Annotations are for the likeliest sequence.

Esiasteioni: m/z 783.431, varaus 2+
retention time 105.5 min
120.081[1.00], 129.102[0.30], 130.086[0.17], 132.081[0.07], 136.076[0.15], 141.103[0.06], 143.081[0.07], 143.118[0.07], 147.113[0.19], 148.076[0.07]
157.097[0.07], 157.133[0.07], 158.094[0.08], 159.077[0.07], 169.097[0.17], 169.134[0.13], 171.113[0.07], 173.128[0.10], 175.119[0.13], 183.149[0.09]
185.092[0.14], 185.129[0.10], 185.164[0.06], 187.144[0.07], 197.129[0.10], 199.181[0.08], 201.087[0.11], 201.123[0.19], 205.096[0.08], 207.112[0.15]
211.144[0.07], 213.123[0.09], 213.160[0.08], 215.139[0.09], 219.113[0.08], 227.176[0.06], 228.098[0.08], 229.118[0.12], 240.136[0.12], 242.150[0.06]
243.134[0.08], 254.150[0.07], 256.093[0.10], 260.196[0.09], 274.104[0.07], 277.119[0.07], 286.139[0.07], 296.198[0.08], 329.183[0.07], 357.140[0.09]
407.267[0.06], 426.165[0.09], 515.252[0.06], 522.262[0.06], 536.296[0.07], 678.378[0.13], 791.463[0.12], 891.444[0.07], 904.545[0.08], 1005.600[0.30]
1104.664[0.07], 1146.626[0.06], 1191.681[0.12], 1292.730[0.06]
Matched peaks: 147.113 [y1], 260.196 [y2], 407.267 [y3], 678.378 [y6], 791.463 [y7], 904.545 [y8], 1005.600 [y9], 1104.664 [y10], 1191.681 [y11], 1292.730 [y12], 274.104 [b3], 129.102 [y1-H2O], 130.086 [y1-NH3], 256.093 [b3-H2O], 357.140 [b4-H2O], 120.081 [F immonium]
Proposed peptide: DGTTSVTLLAAEFLK 99%
Mods: none | Calculated mass: 1564.8348 Da | Explained intensity: 41% | Species: Homo sapiens | Peptide ends: one end was not made by the enzyme | Order taken from the database: D1-T3, A10-E12

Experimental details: Organism(s): Homo sapiens. Sample conditions: strain: HEK293T; material: cells; genotype: USP13 overexpression; medium: DMEM with 10% fetal bovine serum; time: 48 h after transfection. The proteins were cleaved with trypsin. Peptides were fragmented with HCD and the spectra were recorded on Q Exactive.